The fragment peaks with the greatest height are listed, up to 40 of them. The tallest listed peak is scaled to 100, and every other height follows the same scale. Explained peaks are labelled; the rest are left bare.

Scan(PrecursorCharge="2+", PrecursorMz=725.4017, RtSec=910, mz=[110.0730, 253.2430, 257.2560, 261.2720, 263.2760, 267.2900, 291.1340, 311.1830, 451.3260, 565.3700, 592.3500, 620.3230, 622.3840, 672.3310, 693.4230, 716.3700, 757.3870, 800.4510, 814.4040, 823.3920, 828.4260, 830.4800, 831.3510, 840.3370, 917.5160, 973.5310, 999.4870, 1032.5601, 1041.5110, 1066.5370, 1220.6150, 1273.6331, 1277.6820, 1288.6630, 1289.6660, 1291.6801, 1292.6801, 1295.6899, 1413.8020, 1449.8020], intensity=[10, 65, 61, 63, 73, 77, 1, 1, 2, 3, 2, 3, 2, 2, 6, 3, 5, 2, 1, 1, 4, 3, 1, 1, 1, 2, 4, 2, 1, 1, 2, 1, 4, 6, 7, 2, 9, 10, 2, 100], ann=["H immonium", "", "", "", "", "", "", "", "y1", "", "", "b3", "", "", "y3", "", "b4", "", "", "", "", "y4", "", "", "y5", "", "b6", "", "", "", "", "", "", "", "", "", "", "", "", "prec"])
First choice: (tmtpro)-NNSHNQK(tmtpro)
Posterior probability: 0.90
Modified residues: a TMTpro tag on the N-terminus and a TMTpro tag on K7
Formula: C48[13C]14H102N16[15N]4O19
Calculated mass: 1448.7981 Da
Bonds covered: 4 of 6
Protein match: LOW QUALITY PROTEIN: paraneoplastic antigen-like protein 5 isoform X2 (LOC100763839, A0A9J7JZG6)
Stretches of unproven order: N1-N2, N5-Q6

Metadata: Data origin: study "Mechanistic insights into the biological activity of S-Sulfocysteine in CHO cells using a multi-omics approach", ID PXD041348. Sample organism: Cricetulus griseus. Sample conditions: run type: fraction series; strain: CHO-K1 GS; material: cells; extract: tryptic peptides, high pH reversed-phase fraction; fraction: fraction 3. Protein cleavage by trypsin. Spectrometer: timsTOF Pro.